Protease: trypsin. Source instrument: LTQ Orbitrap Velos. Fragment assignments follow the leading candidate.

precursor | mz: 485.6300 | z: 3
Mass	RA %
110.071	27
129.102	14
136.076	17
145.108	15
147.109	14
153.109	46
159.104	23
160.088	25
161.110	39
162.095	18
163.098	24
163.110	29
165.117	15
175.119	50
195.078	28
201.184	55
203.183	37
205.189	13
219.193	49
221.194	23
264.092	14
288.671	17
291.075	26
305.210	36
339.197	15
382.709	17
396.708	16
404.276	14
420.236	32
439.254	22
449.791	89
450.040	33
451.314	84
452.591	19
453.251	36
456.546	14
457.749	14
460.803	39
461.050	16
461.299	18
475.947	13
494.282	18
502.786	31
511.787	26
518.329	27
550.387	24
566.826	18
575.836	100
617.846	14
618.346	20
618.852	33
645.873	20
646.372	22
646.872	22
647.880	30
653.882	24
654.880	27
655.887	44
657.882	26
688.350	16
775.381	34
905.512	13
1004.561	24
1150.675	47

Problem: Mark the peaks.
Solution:
- y1, 451.31
- y2, 550.39
- y6++, 518.33
- b1, 420.24
- b2++, 288.67
- b4++, 396.71
- b5, 905.51
- b5++, 453.25
- b6, 1004.56
- b6++, 502.79
- b3-NH3, 688.35
- b4-NH3, 775.38
- b6-NH3++, 494.28
- tag ion, 305.21

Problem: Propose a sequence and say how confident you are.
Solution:
1) [iTRAQ8plex]-DRESLVK[iTRAQ8plex] (highly likely, 90%)

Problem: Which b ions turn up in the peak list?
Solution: b1, b2, b4, b5 and b6.

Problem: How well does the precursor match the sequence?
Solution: theoretical_mz=485.6311; error=-2.2 ppm.

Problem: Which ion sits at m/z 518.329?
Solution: That peak, m/z 518.329, is y6++: the last 6 residues (RESLVK), charge 2+.